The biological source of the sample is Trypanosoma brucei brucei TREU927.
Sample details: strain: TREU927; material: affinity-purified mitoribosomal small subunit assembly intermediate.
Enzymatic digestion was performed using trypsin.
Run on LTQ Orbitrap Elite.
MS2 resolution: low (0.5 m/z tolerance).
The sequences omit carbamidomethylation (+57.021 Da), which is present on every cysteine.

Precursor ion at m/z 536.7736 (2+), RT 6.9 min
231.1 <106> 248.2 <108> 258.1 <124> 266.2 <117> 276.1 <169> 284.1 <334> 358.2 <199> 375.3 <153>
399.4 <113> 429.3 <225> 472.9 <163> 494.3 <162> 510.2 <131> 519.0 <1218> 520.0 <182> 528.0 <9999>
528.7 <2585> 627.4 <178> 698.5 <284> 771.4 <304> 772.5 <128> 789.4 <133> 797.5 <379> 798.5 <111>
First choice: QFVAVEDHK
Confidence: confident
Competing matches: none
Mods: none; Theoretical neutral mass: 1071.5349 Da; Mass error: -2.1 ppm; Explained intensity: 81%; Cleavages seen: 3 of 8; Source protein: Pentacotripeptide-repeat region of PRORP domain-containing protein (Tb08.11J15.790, Q57YK5); Location: 221-229; Species: Trypanosoma brucei; Measured neutral mass: 1071.533 Da
Fragment ions:
- 528.0: precursor-H2O++
- 528.7: precursor-NH3++
- 797.5: y7
- 284.1: y2
- 771.4: b7-H2O
- 698.5: y6
- 429.3: b4-NH3
- 798.5: y7 13C